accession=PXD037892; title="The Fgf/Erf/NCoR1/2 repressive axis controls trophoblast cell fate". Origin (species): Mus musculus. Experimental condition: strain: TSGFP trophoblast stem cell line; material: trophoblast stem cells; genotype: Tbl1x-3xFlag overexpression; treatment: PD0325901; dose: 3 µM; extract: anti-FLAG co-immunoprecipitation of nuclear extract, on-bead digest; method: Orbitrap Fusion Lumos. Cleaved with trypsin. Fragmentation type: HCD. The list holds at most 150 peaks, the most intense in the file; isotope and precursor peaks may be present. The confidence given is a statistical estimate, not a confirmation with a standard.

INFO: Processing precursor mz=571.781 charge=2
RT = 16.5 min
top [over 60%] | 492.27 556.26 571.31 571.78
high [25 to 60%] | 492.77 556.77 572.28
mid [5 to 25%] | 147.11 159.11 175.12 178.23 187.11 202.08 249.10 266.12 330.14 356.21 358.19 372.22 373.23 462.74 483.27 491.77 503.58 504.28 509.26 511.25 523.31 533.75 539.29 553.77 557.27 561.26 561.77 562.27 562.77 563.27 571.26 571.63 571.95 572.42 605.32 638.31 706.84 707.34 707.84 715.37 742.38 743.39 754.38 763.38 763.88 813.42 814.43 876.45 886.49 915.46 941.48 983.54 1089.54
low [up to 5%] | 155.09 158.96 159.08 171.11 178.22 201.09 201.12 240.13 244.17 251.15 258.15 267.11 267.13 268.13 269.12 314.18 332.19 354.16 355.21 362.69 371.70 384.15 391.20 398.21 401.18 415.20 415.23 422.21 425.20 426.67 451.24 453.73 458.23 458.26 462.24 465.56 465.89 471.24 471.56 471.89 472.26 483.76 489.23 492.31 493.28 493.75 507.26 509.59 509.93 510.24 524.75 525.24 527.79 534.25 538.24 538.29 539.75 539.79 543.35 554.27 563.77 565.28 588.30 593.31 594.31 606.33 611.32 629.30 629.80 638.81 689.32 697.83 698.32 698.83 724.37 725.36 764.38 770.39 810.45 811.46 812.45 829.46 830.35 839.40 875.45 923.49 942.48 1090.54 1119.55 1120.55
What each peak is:
ion	m/z
y1	175.12
y3	391.20
y4	504.28
y5	605.32
y6	742.38
y6^2	371.70
y7	813.42
y8	941.48
y8^2	471.24
b2	202.08
b3	330.14
b4	401.18
b5	538.24
b8	839.40
y5-NH3	588.30
y6-H2O	724.37
y6-NH3	725.36
y6-H2O^2	362.69
y7-H2O^2	398.21
y8-H2O	923.49
y8-H2O^2	462.24
y8-NH3^2	462.74
b4-NH3	384.15
a5	510.24
prec-H2O^2	562.77
prec-NH3^2	563.27
prec-NH3^2+i	563.77
y5+i	606.33
y6+i	743.39
y7+i	814.43
y8+i	942.48
Top hit: SNQAHTLSER (confidence 0.99)
Mods: none
Molecular formula: C45H75N17O18
Calculated mass: 1141.5476 Da
Source protein: Inhibitor of Bruton tyrosine kinase (Ibtk, Q6ZPR6)
Protein positions: 689-698
Protein's organism: Mus musculus
Stretches of unproven order: S1-N2